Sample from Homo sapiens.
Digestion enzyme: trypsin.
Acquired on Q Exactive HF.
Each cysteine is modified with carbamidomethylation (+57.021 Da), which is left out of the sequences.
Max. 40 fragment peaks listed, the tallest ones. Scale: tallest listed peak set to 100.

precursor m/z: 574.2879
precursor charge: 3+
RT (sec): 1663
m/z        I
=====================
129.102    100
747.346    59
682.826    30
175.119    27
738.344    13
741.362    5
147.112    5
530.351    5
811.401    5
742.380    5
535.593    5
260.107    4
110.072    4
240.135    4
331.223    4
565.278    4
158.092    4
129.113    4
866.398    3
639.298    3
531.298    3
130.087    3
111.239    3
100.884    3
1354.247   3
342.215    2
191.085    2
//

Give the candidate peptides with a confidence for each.
VKESMQMQVEAERR (confident)

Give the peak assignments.
mz,ion
129.113,Imm-R
158.092,y1-NH3
175.119,y1
260.107,internal MQ
331.223,y2
531.298,y4
565.278,y9-NH3++
639.298,y10++
682.826,y11++
738.344,y12-H2O++
742.380,y6-NH3
747.346,y12++
811.401,y13++

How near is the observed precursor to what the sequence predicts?
Theoretical m/z = 574.2872, thus error = +1.3 ppm.

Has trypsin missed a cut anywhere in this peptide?
Cleavage did not occur after K2 and R13; the total is 2.

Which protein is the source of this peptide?
Stomatin-like protein 2, mitochondrial (STOML2, Q9UJZ1), residues 186 to 199.

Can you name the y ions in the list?
y1, y2, y4, y10, y11, y12 and y13.